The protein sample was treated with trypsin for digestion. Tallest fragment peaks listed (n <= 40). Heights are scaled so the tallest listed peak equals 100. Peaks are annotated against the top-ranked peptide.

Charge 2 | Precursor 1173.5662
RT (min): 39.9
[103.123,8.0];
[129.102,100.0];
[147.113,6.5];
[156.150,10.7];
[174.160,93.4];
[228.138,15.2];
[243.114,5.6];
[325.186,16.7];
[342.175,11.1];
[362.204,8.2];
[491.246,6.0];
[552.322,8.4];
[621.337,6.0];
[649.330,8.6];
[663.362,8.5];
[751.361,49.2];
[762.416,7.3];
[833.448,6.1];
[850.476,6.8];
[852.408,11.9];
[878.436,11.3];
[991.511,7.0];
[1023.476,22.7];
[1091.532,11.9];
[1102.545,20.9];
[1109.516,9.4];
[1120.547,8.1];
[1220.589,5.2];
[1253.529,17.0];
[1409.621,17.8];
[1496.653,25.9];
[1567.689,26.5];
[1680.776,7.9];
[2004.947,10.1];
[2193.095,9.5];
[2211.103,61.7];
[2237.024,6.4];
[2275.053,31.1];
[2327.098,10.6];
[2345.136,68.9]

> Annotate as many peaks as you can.
147.113 -> y1; 362.204 -> y3; 491.246 -> y4; 751.361 -> y6; 852.408 -> y7; 1023.476 -> y9; 1253.529 -> y11; 1409.621 -> y13; 1496.653 -> y14; 1567.689 -> y15; 1680.776 -> y16; 2004.947 -> y19; 228.138 -> b2; 342.175 -> b3; 552.322 -> b5; 850.476 -> b8; 129.102 -> y1-H2O; 649.330 -> b6-NH3; 762.416 -> b7-NH3; 833.448 -> b8-NH3; 325.186 -> NPL internal

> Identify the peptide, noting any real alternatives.
VQNPLNLASGVDN(deam)GNTPYETNK, 98%